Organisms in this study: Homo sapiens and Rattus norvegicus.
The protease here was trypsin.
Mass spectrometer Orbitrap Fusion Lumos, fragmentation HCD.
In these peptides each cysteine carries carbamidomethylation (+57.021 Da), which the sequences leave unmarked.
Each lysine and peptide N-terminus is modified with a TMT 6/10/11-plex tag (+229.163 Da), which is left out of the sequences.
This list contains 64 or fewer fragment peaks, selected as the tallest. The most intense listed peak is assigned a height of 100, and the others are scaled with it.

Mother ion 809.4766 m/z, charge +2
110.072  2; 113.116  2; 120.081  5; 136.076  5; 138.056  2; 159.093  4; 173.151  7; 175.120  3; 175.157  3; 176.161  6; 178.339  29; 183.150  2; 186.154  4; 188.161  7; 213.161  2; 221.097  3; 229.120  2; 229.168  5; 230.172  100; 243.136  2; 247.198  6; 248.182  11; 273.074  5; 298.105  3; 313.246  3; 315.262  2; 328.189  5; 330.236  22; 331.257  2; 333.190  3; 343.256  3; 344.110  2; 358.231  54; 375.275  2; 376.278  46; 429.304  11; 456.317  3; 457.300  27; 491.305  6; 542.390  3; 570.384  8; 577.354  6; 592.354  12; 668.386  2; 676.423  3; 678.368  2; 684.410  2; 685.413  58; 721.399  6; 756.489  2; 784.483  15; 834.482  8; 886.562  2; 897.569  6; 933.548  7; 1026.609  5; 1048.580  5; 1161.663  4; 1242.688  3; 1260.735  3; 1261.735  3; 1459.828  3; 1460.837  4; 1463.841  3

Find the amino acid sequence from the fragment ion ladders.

Precursor: m/z 809.4766; charge: 2+; neutral mass: 1616.939 Da.

y ions, from the C-terminus, starting at water plus a proton (19.018):
y1 376.278: +357.260 = K(+229.16)
y2 491.305: +115.027 = D
y3 592.354: +101.049 = T
y4 721.399: +129.045 = E
y5 834.482: +113.083 = L/I
y6 933.548: +99.066 = V
y7 1048.580: +115.032 = D
y8 1161.663: +113.083 = L/I
y9 1260.735: +99.072 = V
Gap from the last y ion to MH+: 357.21 = Q with the terminal +229.16

b series, N-terminal end first, starting from the mass of a proton (1.007):
b1 358.231: +357.224 = Q with the terminal +229.16
b2 457.300: +99.069 = V
b3 570.384: +113.084 = L/I
b4 685.413: +115.029 = D
b5 784.483: +99.070 = V
b6 897.569: +113.086 = L/I
b7 1026.609: +129.040 = E
b9 1242.688: +216.079 = a gap consistent with D + T, or E + S
From the final b ion to the whole peptide (MH+ minus water): 357.25 = K(+229.16)

Peptide matched to the spectrum: QVIDVLETDK, computed mass 1616.939 Da. These steps cannot tell L from I.

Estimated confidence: 0.99
Explained peaks:
- internal VI, 213.161
- internal ID, 229.120
- intact tag, 230.172
- internal LE, 243.136
- internal VID, 328.189
- a1, 330.236
- b1, 358.231
- y1, 376.278
- a2, 429.304
- b2, 457.300
- y2, 491.305
- a3, 542.390
- b3, 570.384
- y3, 592.354
- b4-NH3, 668.386
- b4, 685.413
- y4, 721.399
- a5, 756.489
- b5, 784.483
- y5, 834.482
- b6, 897.569
- y6, 933.548
- b7, 1026.609
- y7, 1048.580
- y8, 1161.663
- b9, 1242.688
- y9, 1260.735
- y9 13C, 1261.735